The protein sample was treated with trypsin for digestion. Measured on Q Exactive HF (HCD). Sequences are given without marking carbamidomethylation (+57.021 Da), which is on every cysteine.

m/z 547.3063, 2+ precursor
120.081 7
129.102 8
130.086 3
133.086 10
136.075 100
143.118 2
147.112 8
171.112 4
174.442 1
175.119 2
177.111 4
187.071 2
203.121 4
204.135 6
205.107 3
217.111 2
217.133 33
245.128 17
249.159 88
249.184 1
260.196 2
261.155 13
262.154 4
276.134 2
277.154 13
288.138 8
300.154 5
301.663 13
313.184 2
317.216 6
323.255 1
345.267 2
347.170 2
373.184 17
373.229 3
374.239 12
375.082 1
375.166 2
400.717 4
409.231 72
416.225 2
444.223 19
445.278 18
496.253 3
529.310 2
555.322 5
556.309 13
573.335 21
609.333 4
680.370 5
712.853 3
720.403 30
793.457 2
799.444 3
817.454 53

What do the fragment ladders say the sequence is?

The precursor has m/z 547.3063 and charge 2+, which gives a neutral mass of 1092.598 Da.

Take water plus a proton (19.018) as the start and read the y series from the C-terminus:
y1 147.112: +128.094 = K
y2 204.135: +57.023 = G
y3 261.155: +57.020 = G
y4 374.239: +113.084 = L/I
y5 445.278: +71.039 = A
y6 573.335: +128.057 = Q
y7 720.403: +147.068 = F
y8 817.454: +97.051 = P
Spacing between the final y ion and MH+: 276.15 = a mass that would fit L/I + Y

Partial sequence: {276.15}PFQALGGK. Each L may be isoleucine.

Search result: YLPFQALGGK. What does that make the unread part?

276.15 = YL (calculated 276.147)
The whole peptide comes to 1092.597 Da, against 1092.598 measured.

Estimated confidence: 99%
Fragment annotation:
- y1 +K, 147.112
- y2 +G, 204.135
- y3 +G, 261.155
- y4 +L, 374.239
- y5 +A, 445.278
- y6 +Q, 573.335
- y7 +F, 720.403
- y8 +P, 817.454
- y8²⁺, 409.231
- b2 +YL, 277.154
- y1-H2O, 129.102
- y1-NH3, 130.086
- y6-NH3, 556.309
- y8-NH3²⁺, 400.717
- a2, 249.159
- int(LG-CO), 143.118
- int(LG), 171.112
- int(PF-CO), 217.133
- int(PF), 245.128
- int(FQ), 276.134
- int(QAL), 313.184
- int(FQA), 347.170
- int(PFQ), 373.184
- int(PFQA), 444.223
- immonium F, 120.081
- immonium Y, 136.075